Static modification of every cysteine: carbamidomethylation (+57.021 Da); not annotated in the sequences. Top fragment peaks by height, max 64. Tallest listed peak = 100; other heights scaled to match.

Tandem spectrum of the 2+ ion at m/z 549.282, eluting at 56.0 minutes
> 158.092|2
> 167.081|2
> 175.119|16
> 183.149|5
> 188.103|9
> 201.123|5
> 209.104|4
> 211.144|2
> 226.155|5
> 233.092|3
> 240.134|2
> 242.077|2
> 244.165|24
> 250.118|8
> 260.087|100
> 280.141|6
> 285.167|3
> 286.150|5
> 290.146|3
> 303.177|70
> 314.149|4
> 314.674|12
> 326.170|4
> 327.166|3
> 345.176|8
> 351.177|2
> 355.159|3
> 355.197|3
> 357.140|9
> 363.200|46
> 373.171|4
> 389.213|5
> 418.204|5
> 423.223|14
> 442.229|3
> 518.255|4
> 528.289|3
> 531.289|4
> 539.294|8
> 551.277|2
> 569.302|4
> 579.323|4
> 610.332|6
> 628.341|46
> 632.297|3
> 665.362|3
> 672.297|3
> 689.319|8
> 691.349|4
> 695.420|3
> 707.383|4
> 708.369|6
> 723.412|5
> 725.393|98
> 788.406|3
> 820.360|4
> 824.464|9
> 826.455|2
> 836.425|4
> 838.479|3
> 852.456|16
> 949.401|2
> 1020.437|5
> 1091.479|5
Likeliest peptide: SGDLPPIDQR (confidence 99%)
Calculated monoisotopic mass: 1096.5513 Da
Share of listed intensity explained: 70%
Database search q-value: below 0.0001
From protein: Oligopeptide ABC transporter, periplasmic oligopeptide-binding protein (SPO0560, Q5LVY4)
Position in protein: 43-52
Taxon: Ruegeria pomeroyi
Observed mass: 1096.549 Da
Order not shown by the fragments: S1-D3
Assignments: [(158.092, "y1-NH3"), (175.119, "y1"), (183.149, "internal LP-CO"), (211.144, "internal LP"), (242.077, "b3-H2O"), (260.087, "b3"), (285.167, "y2-H2O"), (286.150, "y2-NH3"), (303.177, "y2"), (314.674, "y5²⁺"), (326.170, "internal DLP"), (345.176, "a4"), (355.159, "b4-H2O"), (363.200, "y6²⁺"), (373.171, "b4"), (418.204, "y3"), (423.223, "internal DLPP"), (531.289, "y4"), (551.277, "internal PPIDQ"), (610.332, "y5-H2O"), (628.341, "y5"), (707.383, "y6-H2O"), (708.369, "y6-NH3"), (725.393, "y6"), (838.479, "y7")]

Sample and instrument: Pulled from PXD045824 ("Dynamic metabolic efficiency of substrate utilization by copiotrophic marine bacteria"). Organisms in this study: Alteromonas macleodii and Ruegeria pomeroyi DSS-3. Sample conditions: strain: DSS-3; material: cells; medium: acetate. Enzymatic digestion was performed using trypsin. Instrument: Orbitrap Fusion.